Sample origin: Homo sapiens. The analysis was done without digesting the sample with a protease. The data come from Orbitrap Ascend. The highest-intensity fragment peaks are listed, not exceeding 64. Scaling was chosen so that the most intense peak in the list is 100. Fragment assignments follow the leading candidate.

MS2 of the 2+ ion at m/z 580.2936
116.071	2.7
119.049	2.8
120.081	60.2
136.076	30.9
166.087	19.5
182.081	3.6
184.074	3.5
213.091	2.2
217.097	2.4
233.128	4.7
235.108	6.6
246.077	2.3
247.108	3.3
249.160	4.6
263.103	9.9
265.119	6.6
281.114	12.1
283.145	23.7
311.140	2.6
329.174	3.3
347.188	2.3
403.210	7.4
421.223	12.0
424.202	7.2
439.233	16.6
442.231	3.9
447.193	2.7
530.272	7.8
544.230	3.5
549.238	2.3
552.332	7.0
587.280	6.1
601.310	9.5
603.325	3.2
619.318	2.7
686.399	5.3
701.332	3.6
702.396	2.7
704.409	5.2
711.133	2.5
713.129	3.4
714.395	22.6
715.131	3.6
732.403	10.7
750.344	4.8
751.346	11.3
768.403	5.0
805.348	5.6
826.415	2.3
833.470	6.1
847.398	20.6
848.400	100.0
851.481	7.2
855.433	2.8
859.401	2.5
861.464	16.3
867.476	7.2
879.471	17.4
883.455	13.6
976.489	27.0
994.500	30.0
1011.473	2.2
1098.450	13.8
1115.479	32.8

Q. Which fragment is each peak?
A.
  166.09 y1 +F
  281.11 y2 +D
  768.40 y6
  867.48 y7 +V
  619.32 b5
  732.40 b6 +L
  879.47 b7 +F
  994.50 b8 +D
  263.10 y2-H2O
  530.27 b4-H2O
  601.31 b5-H2O
  714.40 b6-H2O
  861.46 b7-H2O
  976.49 b8-H2O
  265.12 a2
  704.41 a6
  851.48 a7
  120.08 imm(F)
  136.08 imm(Y)

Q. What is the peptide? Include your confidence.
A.
1) EYVRALFDF | high